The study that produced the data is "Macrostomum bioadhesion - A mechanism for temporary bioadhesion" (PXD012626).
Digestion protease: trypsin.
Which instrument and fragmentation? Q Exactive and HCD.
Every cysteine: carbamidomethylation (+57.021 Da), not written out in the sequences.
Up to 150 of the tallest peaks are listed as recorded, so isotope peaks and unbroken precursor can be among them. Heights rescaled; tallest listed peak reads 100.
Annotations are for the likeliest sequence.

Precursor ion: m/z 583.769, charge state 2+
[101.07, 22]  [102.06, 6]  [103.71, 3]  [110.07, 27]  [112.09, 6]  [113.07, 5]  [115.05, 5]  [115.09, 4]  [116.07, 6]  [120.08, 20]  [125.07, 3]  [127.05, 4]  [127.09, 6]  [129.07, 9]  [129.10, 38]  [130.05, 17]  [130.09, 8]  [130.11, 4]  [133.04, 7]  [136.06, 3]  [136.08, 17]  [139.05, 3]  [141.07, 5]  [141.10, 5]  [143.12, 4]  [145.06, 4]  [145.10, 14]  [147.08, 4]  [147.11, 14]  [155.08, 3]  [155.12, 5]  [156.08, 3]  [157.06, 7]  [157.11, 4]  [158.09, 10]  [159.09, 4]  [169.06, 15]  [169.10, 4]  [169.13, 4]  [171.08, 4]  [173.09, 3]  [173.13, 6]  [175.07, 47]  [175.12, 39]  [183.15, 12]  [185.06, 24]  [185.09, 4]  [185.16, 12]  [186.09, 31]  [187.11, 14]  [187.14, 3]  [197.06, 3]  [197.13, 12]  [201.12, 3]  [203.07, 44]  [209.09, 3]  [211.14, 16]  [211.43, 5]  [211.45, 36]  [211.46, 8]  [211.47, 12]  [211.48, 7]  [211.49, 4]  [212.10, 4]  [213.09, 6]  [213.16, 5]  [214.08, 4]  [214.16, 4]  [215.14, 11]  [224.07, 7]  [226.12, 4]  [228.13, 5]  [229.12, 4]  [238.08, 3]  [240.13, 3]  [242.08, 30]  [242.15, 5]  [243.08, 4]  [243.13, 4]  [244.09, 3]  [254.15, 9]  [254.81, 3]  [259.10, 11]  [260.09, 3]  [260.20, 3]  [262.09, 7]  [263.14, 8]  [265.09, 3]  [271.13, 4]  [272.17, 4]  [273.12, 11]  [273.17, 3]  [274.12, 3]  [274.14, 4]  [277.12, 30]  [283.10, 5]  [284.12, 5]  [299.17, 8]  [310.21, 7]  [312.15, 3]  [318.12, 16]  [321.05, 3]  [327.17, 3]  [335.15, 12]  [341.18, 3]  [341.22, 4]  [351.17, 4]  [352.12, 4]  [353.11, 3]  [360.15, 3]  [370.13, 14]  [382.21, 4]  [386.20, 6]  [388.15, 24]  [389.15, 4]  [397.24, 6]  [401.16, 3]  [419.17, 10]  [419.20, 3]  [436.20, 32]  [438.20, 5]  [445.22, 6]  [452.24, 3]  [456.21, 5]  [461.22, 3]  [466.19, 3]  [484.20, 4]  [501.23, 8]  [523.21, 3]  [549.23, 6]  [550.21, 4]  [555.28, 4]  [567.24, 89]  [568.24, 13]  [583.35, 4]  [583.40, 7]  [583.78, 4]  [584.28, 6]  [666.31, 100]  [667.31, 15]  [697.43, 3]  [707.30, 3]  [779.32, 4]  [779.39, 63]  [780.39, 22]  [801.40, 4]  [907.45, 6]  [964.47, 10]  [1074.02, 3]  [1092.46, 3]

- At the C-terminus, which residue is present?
  Residue: arginine (R).

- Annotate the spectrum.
  m/z 101.07: Q immonium
m/z 112.09: R-NH3 immonium
m/z 127.05: internal-SG-H2O
m/z 133.04: C(cam) immonium
m/z 145.06: internal-SG
m/z 157.11: y1-H2O
m/z 158.09: y1-NH3
m/z 175.07: a2
m/z 175.12: y1
m/z 185.06: b2-H2O
m/z 185.16: internal-LV-CO
m/z 186.09: internal-GQ
m/z 203.07: b2
m/z 213.16: internal-LV
m/z 214.16: internal-QL-CO
m/z 242.08: b3-H2O
m/z 242.15: internal-QL
m/z 243.08: b3-H2O 13C
m/z 260.09: b3
m/z 262.09: internal-TC
m/z 273.12: internal-SGQ
m/z 274.12: internal-SGQ 13C
m/z 299.17: internal-GQL
m/z 318.12: y2-NH3
m/z 335.15: y2
m/z 341.22: internal-QLV
m/z 360.15: a4
m/z 370.13: b4-H2O
m/z 386.20: internal-SGQL
m/z 388.15: b4
m/z 389.15: b4 13C
m/z 419.17: y3-NH3
m/z 436.20: y3
m/z 445.22: y7-H2O++
m/z 484.20: b5-NH3
m/z 501.23: b5
m/z 549.23: y4-H2O
m/z 550.21: y4-NH3
m/z 567.24: y4
m/z 568.24: y4 13C
m/z 666.31: y5
m/z 667.31: y5 13C
m/z 779.39: y6
m/z 780.39: y6 13C
m/z 907.45: y7
m/z 964.47: y8

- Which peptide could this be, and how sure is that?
  DSGQLVMTCR
Match confidence: very high, 99%
Also possible: none in contention